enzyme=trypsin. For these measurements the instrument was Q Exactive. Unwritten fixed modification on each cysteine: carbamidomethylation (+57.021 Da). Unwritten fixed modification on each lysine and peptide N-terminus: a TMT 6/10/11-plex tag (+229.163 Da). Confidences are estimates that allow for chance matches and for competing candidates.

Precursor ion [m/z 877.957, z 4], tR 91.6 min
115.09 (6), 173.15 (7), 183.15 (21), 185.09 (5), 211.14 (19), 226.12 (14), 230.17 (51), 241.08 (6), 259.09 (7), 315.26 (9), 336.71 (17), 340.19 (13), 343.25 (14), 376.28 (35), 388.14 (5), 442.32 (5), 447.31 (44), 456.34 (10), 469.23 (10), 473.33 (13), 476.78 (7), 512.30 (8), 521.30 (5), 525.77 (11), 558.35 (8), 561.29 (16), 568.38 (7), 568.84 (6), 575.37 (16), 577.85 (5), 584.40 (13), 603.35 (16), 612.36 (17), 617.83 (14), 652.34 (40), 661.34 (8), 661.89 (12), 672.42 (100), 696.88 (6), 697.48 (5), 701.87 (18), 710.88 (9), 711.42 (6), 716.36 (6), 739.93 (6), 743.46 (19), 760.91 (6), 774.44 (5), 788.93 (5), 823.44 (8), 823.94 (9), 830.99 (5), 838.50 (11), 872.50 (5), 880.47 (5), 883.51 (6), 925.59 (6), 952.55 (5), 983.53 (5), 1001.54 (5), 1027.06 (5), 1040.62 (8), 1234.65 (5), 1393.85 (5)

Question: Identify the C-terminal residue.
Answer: K, lysine.

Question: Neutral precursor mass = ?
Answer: Computed: 3507.799 Da. Method: (m/z − 1.00728) × 4.

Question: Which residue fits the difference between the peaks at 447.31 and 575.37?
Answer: Observed 128.06, residue mass 128.06, matched to glutamine (Q).

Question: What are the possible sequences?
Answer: RLS[Phospho]AQGQAISVVGSLSSMSPLEEEAPQAK
Est. probability: 98%

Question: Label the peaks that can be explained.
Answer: 376.28 -> y1, 447.31 -> y2, 575.37 -> y3, 672.42 -> y4, 336.71 -> y4++, 743.46 -> y5, 872.50 -> y6, 1001.54 -> y7, 525.77 -> b7++, 561.29 -> b8++, 1234.65 -> b9, 617.83 -> b9++, 661.34 -> b10++, 710.88 -> b11++, 788.93 -> b13++, 558.35 -> y3-NH3, 983.53 -> y7-H2O, 568.38 -> b3-H3PO4, 952.55 -> b7-H3PO4, 476.78 -> b7-H3PO4++, 512.30 -> b8-H3PO4++, 568.84 -> b9-H3PO4++, 612.36 -> b10-H3PO4++, 652.34 -> b10-H2O++, 661.89 -> b11-H3PO4++, 701.87 -> b11-H2O++, 711.42 -> b12-H3PO4++, 739.93 -> b13-H3PO4++, 823.44 -> b14-H2O++, 880.47 -> b15-NH3++, 883.51 -> b16-H3PO4++, 183.15 -> internal-PL-CO, 185.09 -> internal-SP, 211.14 -> internal-PL, 226.12 -> internal-PQ, 241.08 -> internal-EE-H2O, 259.09 -> internal-EE, 340.19 -> internal-PLE, 388.14 -> internal-EEE, 469.23 -> internal-PLEE, 230.17 -> tag ion, 823.94 -> b14-H2O++ M+1

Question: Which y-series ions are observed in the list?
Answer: y1, y2, y3, y4, y5, y6 and y7.

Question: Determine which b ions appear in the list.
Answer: b7, b8, b9, b10, b11 and b13.

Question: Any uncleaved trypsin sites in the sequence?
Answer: 1 in total, after R1.

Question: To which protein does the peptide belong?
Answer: Symplekin (SYMPK, Q92797), residues 492 to 520.